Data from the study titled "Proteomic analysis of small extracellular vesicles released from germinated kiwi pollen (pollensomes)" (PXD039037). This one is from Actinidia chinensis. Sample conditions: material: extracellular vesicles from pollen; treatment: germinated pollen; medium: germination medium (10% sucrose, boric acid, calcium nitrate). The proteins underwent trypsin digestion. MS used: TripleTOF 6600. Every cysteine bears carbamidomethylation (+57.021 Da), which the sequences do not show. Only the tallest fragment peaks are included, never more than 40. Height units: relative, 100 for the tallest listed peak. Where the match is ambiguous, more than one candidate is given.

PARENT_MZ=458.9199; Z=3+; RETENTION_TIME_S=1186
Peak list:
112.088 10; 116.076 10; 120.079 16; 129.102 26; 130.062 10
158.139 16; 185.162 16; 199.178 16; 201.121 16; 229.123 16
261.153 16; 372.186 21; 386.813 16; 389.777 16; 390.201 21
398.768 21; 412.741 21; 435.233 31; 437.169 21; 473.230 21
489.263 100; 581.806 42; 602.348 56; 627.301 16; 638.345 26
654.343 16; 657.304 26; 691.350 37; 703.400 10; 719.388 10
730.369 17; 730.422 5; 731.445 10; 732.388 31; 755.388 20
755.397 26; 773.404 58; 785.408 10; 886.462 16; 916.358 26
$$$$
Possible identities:
  VLKDESTLVENK: firm
Modified residues: none
Elemental formula: C59H103N15O22
Precursor mass error: -1.7 ppm
Bonds covered: 7 of 11
Taxon: Actinidia chinensis
Assignments: y4 (489.263) | b7 (773.404) | y5 (602.348) | y10^2+ (581.806) | b8-NH3^2+ (435.233) | y11^2+ (638.345) | y1-H2O (129.102) | b7-H2O (755.397) | y3-H2O (372.186) | y3 (390.201) | a2 (185.162) | y2 (261.153) | b6-H2O (654.343) | y6 (703.400)